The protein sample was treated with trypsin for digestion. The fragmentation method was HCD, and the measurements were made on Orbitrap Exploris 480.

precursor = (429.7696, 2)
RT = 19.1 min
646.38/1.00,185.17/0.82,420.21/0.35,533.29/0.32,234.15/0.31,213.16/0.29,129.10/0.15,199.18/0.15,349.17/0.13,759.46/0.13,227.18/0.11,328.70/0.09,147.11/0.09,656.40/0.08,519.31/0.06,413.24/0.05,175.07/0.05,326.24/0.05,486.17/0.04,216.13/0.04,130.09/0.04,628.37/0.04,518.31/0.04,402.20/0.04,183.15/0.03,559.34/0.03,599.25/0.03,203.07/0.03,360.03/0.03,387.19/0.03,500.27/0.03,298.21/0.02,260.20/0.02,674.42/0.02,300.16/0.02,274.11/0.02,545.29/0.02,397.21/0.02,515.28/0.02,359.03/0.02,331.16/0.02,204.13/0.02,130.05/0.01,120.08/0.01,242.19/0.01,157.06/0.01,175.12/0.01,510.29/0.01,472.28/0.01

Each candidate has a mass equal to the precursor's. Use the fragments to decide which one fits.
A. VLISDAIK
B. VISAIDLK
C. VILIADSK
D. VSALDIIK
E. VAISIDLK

C; VILIADSK.

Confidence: very high
Explained peaks: 147.11 is y1, 234.15 is y2, 349.17 is y3, 420.21 is y4, 533.29 is y5, 646.38 is y6, 759.46 is y7, 213.16 is b2, 326.24 is b3, 129.10 is y1-H2O, 130.09 is y1-NH3, 216.13 is y2-H2O, 331.16 is y3-H2O, 402.20 is y4-H2O, 515.28 is y5-H2O, 628.37 is y6-H2O, 185.17 is a2, 175.07 is internal-DS-CO, 199.18 is internal-IL-CO, 203.07 is internal-DS, 227.18 is internal-IL, 274.11 is internal-ADS, 298.21 is internal-LIA, 300.16 is internal-IAD, 387.19 is internal-IADS, 413.24 is internal-LIAD